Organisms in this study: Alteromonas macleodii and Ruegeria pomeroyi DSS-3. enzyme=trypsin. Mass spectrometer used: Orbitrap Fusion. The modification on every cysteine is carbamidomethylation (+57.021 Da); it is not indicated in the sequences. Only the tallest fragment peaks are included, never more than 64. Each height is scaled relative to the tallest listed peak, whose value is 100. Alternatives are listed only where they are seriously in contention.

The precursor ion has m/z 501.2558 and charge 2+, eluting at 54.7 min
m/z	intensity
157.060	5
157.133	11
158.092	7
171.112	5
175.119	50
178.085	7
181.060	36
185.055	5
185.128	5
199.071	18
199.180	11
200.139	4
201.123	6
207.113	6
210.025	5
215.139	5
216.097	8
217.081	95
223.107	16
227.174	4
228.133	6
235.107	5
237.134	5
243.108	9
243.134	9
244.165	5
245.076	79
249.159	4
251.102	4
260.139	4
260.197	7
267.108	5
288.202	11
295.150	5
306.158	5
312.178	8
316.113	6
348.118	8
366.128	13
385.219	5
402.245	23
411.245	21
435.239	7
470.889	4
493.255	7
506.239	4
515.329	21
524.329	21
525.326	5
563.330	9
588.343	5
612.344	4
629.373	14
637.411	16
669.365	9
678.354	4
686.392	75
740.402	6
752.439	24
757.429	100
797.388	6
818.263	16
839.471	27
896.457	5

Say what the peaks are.
175.119 -> y1 +R | 288.202 -> y2 +I | 402.245 -> y3 +N | 515.329 -> y4 +L | 629.373 -> y5 +N | 686.392 -> y6 +G | 757.429 -> y7 +A | 245.076 -> b2 +DE | 316.113 -> b3 +A | 158.092 -> y1-NH3 | 385.219 -> y3-NH3 | 612.344 -> y5-NH3 | 669.365 -> y6-NH3 | 740.402 -> y7-NH3 | 217.081 -> a2 | 200.139 -> int(NL-CO) | 228.133 -> int(NL) | 243.108 -> int(AGN)

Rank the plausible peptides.
DEAGNLNIR 99%

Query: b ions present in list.
b2 and b3.

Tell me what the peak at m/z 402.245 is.
Identity of m/z 402.245: y3 - the last 3 residues (NIR), charge 1+.

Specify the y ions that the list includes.
y1, y2, y3, y4, y5, y6 and y7.

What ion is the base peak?
m/z 757.429: y7, the last 7 residues (AGNLNIR), charge 1+.